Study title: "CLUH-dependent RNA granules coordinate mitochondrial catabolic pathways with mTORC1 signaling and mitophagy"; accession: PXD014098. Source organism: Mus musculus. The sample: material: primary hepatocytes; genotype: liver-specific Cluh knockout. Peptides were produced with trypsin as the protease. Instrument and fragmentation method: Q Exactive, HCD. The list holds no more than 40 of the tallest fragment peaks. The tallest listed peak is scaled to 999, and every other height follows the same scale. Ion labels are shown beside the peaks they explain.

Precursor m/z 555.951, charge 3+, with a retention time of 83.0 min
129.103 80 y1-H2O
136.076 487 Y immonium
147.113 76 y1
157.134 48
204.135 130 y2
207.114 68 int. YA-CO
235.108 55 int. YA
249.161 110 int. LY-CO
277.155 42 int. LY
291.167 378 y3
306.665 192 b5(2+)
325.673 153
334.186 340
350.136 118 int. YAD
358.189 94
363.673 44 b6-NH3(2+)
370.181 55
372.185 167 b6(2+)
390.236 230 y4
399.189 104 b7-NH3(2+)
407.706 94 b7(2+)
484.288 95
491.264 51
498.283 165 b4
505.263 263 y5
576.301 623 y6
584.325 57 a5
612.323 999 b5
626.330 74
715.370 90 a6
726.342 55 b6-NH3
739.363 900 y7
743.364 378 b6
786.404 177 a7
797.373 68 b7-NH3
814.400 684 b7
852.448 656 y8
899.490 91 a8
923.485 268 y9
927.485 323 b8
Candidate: NRVQNMALYADVSGK (confidence 0.99)
Modifications: none
Elemental formula: C70H116N22O23S
Monoisotopic mass: 1664.8304 Da
Share of listed intensity explained: 90%
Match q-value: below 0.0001
Source protein: Translocon-associated protein subunit delta (Ssr4, Q62186)
Residues: 58-72
Order not shown by the fragments: N1-Q4